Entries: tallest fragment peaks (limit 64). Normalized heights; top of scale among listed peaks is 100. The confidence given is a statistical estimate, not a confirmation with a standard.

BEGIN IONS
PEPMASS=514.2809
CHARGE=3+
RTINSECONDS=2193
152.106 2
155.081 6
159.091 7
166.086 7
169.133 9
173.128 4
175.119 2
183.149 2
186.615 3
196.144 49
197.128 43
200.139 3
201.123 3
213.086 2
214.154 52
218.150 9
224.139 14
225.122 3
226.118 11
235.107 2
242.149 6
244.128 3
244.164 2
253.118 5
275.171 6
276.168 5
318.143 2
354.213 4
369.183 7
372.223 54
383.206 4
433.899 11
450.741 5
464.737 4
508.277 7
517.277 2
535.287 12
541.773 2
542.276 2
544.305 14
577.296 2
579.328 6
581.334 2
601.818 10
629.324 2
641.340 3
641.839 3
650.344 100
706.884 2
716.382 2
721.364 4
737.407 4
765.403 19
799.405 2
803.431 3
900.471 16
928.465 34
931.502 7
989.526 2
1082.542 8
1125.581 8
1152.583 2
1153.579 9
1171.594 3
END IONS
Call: QIPDRPLWYPGAK, secure
Elemental formula: C73H109N19O18
Mass error: +0.7 ppm
Intensity explained: 60%
Residues the ladder does not order: P6-L7, A12-K13
What each peak is: y11 2+ 650.34, y4 372.22, a2 214.15, internal PDRPLW 765.40, b2-H2O 224.14, y9 2+ 544.31, y5 535.29, internal PGA 226.12, y11 3+ 433.90, y10 2+ 601.82, y2 218.15, precursor-H2O 3+ 508.28, immonium W 159.09, y8 931.50, y3 275.17, b2 242.15, internal PG 155.08, internal PDRPL 579.33, y4-H2O 354.21, y6 721.36, y11-H2O 2+ isotope 641.84, y2-H2O 200.14, b2-NH3 225.12, y2-NH3 201.12, y11-H2O 2+ 641.34, y4 2+ 186.62, internal PD 213.09, b8-NH3 989.53, internal YPG 318.14, b9-NH3 1152.58, y12 2+ 706.88

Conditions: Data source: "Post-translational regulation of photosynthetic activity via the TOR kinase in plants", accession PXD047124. The analysed material came from Nicotiana benthamiana. The study asks how TOR kinase regulates the chloroplast ppGpp synthase RSH3. Proteomic runs in Nicotiana benthamiana leaves test proximity labelling of proteins by TurboID-LST8 against a TurboID-YFP control (with or without co-expressed RSH3-GFP, 30 min or 2 h biotin). They also map phosphosites on immunoprecipitated RSH3 N-terminal region-GFP after TOR inhibition with AZD-8055 or a mock control. Experimental condition: material: leaf; treatment: biotin labelling; time: 30 min; extract: streptavidin enrichment of biotinylated proteins. The peptides come from proteins digested with trypsin. Which instrument and fragmentation? Q Exactive and HCD.